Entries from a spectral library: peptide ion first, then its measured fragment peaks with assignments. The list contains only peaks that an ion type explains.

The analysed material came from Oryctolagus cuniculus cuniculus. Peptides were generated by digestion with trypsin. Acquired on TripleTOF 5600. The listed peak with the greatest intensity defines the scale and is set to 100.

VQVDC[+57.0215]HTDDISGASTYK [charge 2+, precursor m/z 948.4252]
m=110.070 h=36 [imm H], m=136.077 h=65 [imm Y], m=147.113 h=43 [y1], m=200.142 h=36 [a2], m=228.131 h=93 [b2],
m=310.173 h=100 [y2], m=375.133 h=22 [internal VDC[+57.0215]], m=411.223 h=51 [y3], m=498.257 h=51 [y4], m=569.300 h=29 [y5],
m=626.309 h=66 [y6], m=713.349 h=58 [y7], m=826.434 h=58 [y8], m=1070.441 h=58 [b9], m=1157.550 h=15 [y11],
m=1270.534 h=15 [b11]
Reliability: confident, 99%